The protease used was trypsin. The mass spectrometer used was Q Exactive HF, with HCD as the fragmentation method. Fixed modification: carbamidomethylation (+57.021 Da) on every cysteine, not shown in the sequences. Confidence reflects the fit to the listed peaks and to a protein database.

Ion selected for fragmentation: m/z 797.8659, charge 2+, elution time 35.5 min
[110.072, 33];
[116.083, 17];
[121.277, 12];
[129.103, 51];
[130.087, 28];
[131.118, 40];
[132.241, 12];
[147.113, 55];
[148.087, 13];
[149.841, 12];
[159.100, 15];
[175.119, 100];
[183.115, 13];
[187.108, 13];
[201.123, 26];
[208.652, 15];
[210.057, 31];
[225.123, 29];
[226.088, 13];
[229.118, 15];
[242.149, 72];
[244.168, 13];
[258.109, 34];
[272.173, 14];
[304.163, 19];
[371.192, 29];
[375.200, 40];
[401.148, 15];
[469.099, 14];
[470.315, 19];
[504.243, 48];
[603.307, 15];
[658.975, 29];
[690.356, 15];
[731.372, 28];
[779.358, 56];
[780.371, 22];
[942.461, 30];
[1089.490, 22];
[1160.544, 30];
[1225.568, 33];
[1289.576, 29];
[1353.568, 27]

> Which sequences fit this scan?
IQEAM[Oxidation]QM[Oxidation]QVEAER - near certain, 99%

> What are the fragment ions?
175.119,y(1)
225.123,b(2)-NH3
242.149,b(2)
304.163,y(2)
371.192,b(3)
375.200,y(3)
504.243,y(4)
603.307,y(5)
731.372,y(6)
942.461,y(8)-CH4SO
1160.544,y(10)-CH4SO
1289.576,y(11)-CH4SO
1353.568,y(11)

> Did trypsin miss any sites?
The peptide contains none.

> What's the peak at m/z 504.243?
At m/z 504.243: y(4), corresponding to the last 4 residues (EAER), charge 1+.

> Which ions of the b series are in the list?
b2 and b3.

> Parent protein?
Stomatin-like protein stl-1 (stl-1, H2FLJ1, Caenorhabditis elegans), residues 186 to 198.